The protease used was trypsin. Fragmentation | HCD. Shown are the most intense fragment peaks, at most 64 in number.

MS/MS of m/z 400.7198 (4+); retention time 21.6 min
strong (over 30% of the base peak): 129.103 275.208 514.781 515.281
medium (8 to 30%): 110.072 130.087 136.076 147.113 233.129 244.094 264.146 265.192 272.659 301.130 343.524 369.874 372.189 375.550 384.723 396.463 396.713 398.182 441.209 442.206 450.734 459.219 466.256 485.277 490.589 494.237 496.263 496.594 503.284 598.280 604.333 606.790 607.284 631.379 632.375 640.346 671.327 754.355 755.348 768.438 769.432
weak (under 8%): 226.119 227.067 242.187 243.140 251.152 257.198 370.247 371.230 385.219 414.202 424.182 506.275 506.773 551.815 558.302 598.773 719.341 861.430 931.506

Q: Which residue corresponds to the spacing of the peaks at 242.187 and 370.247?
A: They sit 128.060 apart, and that matches glutamine (Q) (residue mass 128.059).

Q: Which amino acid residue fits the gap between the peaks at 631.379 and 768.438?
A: The interval measures 137.059 and matches histidine (H), residue mass 137.059.

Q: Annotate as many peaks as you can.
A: 110.072 is H immonium, 129.103 is y1-H2O+, 130.087 is y1-NH3+, 136.076 is Y immonium, 147.113 is y1+, 242.187 is b2+, 243.140 is b4++, 257.198 is y2-H2O+, 275.208 is y2+, 343.524 is y8+++, 370.247 is b3+, 372.189 is internal KQD, 384.723 is y6++, 396.463 is p-NH3++++, 396.713 is p-NH3++++ isotope, 398.182 is internal PYH, 459.219 is internal KQDS, 466.256 is y7++, 485.277 is b4+, 494.237 is internal HLQD, 496.263 is y12+++, 496.594 is y12+++ isotope, 506.275 is y8-NH3++, 506.773 is y8-NH3++ isotope, 514.781 is y8++, 515.281 is y8++ isotope, 558.302 is y9++, 631.379 is y5+, 671.327 is y11-NH3++, 754.355 is internal PYHLQD, 768.438 is y6+, 931.506 is y7+

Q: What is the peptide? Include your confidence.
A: IKQDSPYHLQDKK - 99%

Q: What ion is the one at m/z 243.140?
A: The peak at m/z 243.140 is the ion b4++, which here means the first 4 residues (IKQD), charge 2+.

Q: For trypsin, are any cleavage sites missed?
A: 2 missed: after K2 and K12.